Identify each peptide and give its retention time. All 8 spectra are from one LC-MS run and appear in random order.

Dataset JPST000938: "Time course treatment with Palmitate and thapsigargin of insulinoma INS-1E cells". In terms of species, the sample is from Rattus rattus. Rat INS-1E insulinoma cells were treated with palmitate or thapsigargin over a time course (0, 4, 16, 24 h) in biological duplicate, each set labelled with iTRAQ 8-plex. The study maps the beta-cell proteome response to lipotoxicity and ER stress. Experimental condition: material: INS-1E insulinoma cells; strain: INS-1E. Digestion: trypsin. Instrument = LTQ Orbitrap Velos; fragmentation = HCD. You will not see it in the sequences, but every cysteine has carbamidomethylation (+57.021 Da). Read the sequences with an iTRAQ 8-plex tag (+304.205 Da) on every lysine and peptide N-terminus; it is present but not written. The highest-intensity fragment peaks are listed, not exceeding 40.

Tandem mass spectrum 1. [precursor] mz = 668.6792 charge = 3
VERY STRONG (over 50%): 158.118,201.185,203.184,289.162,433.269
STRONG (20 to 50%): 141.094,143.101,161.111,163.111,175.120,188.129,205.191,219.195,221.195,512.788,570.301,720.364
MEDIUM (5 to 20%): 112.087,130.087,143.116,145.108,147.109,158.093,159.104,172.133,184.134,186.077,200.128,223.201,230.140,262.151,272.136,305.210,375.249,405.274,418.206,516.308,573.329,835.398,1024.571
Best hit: QM[+15.9949]GIDDSSKENR 99%
Assignments:
b_1 433.269
y_2 289.162
y_6^2 512.788
y_1 175.120
y_7^2 570.301
b_3-CH4SO 573.329
y_2-NH3 272.136
whole tag 305.210
y_6 1024.571
a_1 405.274
y_3 418.206
Imm-R-NH3 112.087
y_1-NH3 158.093
b_2-CH4SO 516.308
Recorded at 11.8 min

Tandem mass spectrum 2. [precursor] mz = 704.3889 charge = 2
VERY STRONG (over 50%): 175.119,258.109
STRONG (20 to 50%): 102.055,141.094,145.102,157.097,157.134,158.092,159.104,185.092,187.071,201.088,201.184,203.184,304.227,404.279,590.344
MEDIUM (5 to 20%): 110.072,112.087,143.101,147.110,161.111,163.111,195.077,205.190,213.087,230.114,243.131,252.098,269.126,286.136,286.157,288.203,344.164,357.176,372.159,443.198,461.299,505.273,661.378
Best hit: VGEAIETTQR 99%
Assignments:
y_1 175.119
internal GEA 258.109
y_1-NH3 158.092
b_3 590.344
Imm-E 102.055
b_1 404.279
y_4 505.273
Imm-R-NH3 112.087
b_4 661.378
b_2 461.299
Recorded at 34.0 min

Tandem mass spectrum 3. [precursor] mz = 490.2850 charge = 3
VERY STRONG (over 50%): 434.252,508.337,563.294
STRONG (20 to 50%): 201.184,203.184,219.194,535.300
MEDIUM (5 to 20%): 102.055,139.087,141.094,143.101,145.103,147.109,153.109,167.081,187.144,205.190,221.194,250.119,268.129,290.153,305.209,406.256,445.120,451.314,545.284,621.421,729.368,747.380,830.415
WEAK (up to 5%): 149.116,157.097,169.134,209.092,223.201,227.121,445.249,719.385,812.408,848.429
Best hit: EEPSTLGK 99%
Assignments:
b_2 563.294
b_1 434.252
y_2 508.337
a_2 535.300
b_4-H2O 729.368
b_5-H2O 830.415
y_1 451.314
Imm-E 102.055
y_3 621.421
whole tag 305.209
a_1 406.256
b_4 747.380
b_2-H2O 545.284
a_4 719.385
b_5 848.429
Recorded at 23.1 min

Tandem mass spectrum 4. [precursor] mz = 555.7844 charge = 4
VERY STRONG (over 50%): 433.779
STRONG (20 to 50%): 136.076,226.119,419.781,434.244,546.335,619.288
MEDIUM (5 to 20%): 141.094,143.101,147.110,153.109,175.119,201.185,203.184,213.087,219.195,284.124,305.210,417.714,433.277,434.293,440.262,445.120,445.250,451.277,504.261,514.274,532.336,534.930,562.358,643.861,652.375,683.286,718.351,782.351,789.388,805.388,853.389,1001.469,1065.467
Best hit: EKPQPDAYDM[+15.9949]M[+15.9949]VR 99%
Assignments:
b_2^2 433.779
b_4^2 546.335
Imm-Y 136.076
b_1 434.244
y_5-CH4SO 619.288
y_1 175.119
b_6^2 652.375
y_5 683.286
whole tag 305.210
y_4-CH4SO 504.261
y_7-CH4SO 853.389
b_6-NH3^2 643.861
y_6-CH4SO 782.351
internal PDA 284.124
y_9-CH4SO 1065.467
Recorded at 26.2 min

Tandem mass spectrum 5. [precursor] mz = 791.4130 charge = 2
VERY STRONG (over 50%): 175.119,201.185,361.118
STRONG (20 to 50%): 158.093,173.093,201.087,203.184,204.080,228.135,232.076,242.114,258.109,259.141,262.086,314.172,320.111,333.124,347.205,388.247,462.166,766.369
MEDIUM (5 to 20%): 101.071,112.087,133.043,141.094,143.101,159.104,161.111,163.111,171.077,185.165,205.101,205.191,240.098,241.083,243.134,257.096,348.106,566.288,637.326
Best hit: TCAELVQEATR 99%
Assignments:
y_1 175.119
internal CAE 361.118
y_1-NH3 158.093
b_4 766.369
y_3 347.205
internal AEL 314.172
y_2-NH3 259.141
b_3 637.326
Imm-R-NH3 112.087
Imm-Q 101.071
b_2 566.288
Imm-C(cam) 133.043
Recorded at 40.3 min

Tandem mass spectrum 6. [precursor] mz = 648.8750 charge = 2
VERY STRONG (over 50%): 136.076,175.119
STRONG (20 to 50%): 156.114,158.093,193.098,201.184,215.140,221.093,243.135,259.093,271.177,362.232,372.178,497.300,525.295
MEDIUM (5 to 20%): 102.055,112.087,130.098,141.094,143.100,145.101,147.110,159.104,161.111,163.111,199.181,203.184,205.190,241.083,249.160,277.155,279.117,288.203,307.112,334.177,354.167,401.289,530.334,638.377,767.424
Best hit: GYLEELLR 99%
Assignments:
y_1 175.119
Imm-Y 136.076
internal LE 243.135
b_1 362.232
b_2 525.295
y_1-NH3 158.093
a_2 497.300
internal LE-CO 215.140
y_2-NH3 271.177
internal EE 259.093
internal LEE 372.178
Imm-E 102.055
internal YL-CO 249.160
internal EE-H2O 241.083
b_3 638.377
y_3 401.289
Imm-R-NH3 112.087
y_2 288.203
internal YL 277.155
y_4 530.334
internal LEE-H2O 354.167
b_4 767.424
Recorded at 54.9 min

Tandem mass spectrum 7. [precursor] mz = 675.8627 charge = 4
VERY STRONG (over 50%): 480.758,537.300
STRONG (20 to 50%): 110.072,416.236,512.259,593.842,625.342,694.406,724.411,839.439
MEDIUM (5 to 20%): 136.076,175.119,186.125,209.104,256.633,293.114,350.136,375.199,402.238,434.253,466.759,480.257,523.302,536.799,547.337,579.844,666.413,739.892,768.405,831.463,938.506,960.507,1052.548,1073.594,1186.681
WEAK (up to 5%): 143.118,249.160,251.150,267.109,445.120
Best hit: ELFHELIYEGINVDVIHAER 99%
Assignments:
b_5^2 480.758
b_6^2 537.300
Imm-H 110.072
b_3 694.406
b_4^2 416.236
y_7 839.439
b_7^2 593.842
y_4 512.259
y_5 625.342
y_6 724.411
Imm-Y 136.076
y_1 175.119
b_2 547.337
b_10^2 768.405
y_3 375.199
b_1 434.253
internal YEG 350.136
y_4^2 256.633
y_9 1052.548
y_8 938.506
b_5 960.507
internal YE 293.114
b_6 1073.594
a_3 666.413
b_7 1186.681
b_4 831.463
internal HA 209.104
b_9^2 739.892
internal HE 267.109
internal IH 251.150
Recorded at 59.9 min

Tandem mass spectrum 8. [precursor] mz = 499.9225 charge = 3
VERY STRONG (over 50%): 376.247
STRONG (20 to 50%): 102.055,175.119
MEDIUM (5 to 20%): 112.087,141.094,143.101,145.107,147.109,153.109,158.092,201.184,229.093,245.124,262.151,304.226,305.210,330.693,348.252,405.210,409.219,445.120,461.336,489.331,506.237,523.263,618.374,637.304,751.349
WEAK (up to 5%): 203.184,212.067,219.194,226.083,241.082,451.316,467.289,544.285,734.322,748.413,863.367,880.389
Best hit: ALEENNNFSR 99%
Assignments:
b_1 376.247
y_1 175.119
Imm-E 102.055
b_2 489.331
y_2 262.151
y_3 409.219
b_3 618.374
y_4 523.263
whole tag 305.210
y_1-NH3 158.092
a_2 461.336
y_5 637.304
a_1 348.252
y_6 751.349
internal NN 229.093
y_2-NH3 245.124
y_4-NH3 506.237
Imm-R-NH3 112.087
y_6-NH3 734.322
y_7-NH3 863.367
y_7 880.389
Recorded at 30.3 min